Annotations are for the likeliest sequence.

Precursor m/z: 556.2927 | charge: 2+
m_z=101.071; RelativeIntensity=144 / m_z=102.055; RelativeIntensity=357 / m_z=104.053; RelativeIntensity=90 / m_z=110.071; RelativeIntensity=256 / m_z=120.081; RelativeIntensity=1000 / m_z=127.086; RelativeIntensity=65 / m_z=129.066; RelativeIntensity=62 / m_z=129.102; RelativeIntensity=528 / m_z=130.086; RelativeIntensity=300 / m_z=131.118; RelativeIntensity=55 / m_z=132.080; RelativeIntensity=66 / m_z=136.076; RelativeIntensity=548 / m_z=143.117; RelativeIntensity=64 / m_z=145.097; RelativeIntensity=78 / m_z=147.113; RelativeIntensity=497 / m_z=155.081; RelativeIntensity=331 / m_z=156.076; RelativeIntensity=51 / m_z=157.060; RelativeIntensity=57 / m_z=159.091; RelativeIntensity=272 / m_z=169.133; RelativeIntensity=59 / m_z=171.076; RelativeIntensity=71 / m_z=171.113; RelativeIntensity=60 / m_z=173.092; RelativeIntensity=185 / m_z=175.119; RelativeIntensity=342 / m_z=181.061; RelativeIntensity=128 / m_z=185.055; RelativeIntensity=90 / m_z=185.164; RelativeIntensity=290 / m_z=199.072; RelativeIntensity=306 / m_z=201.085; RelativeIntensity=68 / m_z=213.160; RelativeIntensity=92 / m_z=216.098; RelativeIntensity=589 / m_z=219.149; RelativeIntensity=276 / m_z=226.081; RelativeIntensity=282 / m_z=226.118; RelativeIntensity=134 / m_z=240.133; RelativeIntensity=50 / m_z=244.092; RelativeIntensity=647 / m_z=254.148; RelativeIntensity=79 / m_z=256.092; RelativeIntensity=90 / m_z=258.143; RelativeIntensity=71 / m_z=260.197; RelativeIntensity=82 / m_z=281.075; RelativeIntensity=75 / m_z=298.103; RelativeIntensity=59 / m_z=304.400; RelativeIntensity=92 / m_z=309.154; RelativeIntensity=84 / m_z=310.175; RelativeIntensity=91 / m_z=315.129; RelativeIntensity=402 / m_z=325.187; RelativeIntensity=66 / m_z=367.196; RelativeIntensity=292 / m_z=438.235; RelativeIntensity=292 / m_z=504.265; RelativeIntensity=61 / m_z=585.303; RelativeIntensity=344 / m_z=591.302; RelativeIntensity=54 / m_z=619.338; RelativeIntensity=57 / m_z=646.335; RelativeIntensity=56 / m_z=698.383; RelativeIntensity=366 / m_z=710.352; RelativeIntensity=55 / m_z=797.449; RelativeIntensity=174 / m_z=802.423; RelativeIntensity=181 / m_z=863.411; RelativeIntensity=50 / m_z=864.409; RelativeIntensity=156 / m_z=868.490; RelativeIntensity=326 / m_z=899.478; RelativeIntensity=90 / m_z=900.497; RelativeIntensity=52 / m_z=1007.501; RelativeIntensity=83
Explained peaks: imm(F) (120.081); b2 (244.092); a2 (216.098); imm(Y) (136.076); y1-H2O (129.102); y1 (147.113); b3 (315.129); y6 (698.383); imm(E) (102.055); y5 (585.303); y8 (868.490); y1-NH3 (130.086); y3 (367.196); y4 (438.235); internal-VL-CO (185.164); b2-H2O (226.081); internal-EA-CO (173.092); y7 (797.449); internal-AG-CO (101.071); internal-VL (213.160); y2 (310.175); internal-EA (201.085); internal-AV-CO (143.117); internal-AG (129.066); internal-AV (171.113); b3-NH3 (298.103)
Top hit: NEAVLFAGYK
Chance of being right: 0.99
PTMs: none
Monoisotopic mass: 1110.5710 Da
Mass error: -0.1 ppm
Explained intensity: 65%
Backbone bonds with an ion: 8 of 9
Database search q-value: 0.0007
Measured neutral mass: 1110.571 Da
Order not shown by the fragments: N1-E2

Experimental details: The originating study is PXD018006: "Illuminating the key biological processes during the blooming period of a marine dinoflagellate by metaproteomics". Sample: Prorocentrum donghaiense. Protein cleavage by trypsin. Data were collected with HCD fragmentation on Q Exactive HF.